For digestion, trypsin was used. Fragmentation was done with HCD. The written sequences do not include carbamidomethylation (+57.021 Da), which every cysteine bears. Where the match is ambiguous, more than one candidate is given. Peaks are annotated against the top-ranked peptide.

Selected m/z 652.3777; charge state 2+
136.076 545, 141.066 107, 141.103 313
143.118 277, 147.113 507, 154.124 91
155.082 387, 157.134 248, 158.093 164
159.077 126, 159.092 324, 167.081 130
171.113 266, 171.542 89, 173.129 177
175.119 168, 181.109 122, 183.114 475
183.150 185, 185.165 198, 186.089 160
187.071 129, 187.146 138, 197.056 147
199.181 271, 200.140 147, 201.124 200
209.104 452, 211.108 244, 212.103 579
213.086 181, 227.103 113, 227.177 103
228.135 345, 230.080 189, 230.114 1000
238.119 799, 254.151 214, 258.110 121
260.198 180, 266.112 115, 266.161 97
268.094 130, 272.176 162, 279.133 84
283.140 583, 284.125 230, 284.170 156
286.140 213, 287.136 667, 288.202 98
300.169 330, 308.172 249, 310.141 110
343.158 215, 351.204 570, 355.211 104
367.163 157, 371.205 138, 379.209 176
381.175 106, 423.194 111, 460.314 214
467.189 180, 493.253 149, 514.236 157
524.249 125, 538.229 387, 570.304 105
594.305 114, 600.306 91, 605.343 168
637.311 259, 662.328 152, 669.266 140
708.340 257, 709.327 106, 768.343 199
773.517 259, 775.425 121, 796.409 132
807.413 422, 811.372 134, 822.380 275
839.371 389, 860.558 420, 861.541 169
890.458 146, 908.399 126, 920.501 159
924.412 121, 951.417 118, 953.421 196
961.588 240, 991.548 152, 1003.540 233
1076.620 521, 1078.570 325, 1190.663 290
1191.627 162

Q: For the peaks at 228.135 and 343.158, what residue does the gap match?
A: That is a gap of 115.023, so it matches aspartate (D) (residue mass 115.027).

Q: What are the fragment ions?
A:
147.11 → y1
200.14 → a2
211.11 → b2-NH3
228.14 → b2
260.20 → y2
343.16 → b3
460.31 → y4
773.52 → y7
860.56 → y8
961.59 → y9
1076.62 → y10
1190.66 → y11

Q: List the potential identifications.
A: {"LNDTSSLLSLIK": 0.99}